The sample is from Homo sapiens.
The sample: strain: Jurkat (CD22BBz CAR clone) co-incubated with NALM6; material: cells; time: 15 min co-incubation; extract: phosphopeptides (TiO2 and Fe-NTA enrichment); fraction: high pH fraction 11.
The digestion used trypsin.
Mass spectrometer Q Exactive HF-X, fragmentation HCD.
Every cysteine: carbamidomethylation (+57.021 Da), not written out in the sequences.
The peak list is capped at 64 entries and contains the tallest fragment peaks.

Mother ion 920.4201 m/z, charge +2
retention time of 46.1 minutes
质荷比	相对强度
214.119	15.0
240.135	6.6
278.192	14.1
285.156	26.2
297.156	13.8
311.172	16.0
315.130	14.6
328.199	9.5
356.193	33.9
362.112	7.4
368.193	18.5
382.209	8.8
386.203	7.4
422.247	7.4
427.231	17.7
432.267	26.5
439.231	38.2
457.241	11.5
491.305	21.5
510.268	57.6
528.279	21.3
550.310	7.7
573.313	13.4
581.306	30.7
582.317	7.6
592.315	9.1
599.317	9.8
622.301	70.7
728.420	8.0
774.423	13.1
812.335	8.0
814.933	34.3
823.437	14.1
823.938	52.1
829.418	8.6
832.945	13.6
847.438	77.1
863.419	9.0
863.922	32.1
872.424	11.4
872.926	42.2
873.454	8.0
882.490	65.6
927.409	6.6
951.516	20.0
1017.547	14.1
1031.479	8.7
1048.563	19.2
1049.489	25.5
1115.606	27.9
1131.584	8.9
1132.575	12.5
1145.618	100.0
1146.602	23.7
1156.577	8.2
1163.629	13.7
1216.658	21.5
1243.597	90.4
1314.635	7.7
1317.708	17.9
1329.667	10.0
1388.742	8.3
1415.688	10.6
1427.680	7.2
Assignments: 278.19 = y2+ | 422.25 = y4+ | 550.31 = y5+ | 847.44 = y8+ | 1017.55 = y10+ | 1131.58 = y11+ | 315.13 = b3+ | 829.42 = y8-H2O+
Peptide: GEQVS[Phospho]QNGLPAEQGSPR[Label:13C(6)], probability 75%